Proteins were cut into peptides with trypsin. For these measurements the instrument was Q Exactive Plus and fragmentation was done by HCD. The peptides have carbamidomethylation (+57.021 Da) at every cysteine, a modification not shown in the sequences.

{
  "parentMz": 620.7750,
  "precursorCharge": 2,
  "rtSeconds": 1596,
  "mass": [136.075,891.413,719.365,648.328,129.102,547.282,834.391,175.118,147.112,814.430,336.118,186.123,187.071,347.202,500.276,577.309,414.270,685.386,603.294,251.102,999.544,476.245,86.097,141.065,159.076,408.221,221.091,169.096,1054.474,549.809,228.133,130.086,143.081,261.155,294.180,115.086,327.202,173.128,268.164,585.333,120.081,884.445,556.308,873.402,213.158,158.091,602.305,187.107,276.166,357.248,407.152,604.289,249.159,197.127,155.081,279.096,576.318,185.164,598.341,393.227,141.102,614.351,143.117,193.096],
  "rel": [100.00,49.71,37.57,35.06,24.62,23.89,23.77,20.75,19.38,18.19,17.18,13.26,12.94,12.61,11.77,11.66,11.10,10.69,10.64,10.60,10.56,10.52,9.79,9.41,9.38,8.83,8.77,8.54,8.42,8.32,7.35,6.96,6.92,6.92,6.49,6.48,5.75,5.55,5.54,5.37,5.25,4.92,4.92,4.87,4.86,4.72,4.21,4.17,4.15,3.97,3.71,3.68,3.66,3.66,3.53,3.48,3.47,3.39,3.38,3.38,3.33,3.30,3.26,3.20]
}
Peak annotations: no ion series assigned
Peptide: unknown
Observed mass: 1239.535 Da